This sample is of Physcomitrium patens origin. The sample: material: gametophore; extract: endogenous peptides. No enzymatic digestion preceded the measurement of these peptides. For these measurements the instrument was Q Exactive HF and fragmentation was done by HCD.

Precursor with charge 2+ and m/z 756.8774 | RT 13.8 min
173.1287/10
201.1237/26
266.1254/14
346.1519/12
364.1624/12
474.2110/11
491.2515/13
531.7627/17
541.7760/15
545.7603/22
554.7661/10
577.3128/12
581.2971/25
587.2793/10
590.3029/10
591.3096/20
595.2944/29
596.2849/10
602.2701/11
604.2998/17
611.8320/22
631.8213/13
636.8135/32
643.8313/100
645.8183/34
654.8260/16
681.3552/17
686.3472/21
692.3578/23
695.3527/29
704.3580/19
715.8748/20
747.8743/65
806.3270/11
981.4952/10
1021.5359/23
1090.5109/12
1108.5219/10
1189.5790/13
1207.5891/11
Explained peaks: y11 = 1021.54, y13++ +HQ = 643.83, y14++ +P = 692.36, b3 +EPH = 364.16, b11 = 1108.52, b11++ = 554.77, b12 +V = 1207.59, b12++ = 604.30, b13++ +T = 654.83, b14++ +V = 704.36, y13-CH4SO++ = 611.83, b3-H2O = 346.15, b4-H2O = 474.21, b6-H2O = 602.27, b8-H2O = 806.33, b11-H2O = 1090.51, b11-H2O++ = 545.76, b12-H2O = 1189.58, b12-H2O++ = 595.29, b13-H2O++ = 645.82, b14-H2O++ = 695.35, prec-H2O++ = 747.87, VT-CO internal = 173.13, VT internal = 201.12, HQ internal = 266.13
Proposed peptide: EPHQGAGM(ox)KGVVTVS
Probability: 0.99
PTMs: oxidation on M8 | Chemical formula: C63H105N19O22S | Precursor mass error: +0.0 ppm | Matched intensity: 69% | From protein: Plastocyanin, chloroplastic (PETE, Q9SXW9) | Organism: Physcomitrium patens | Residues whose order the peaks leave open: G5-V11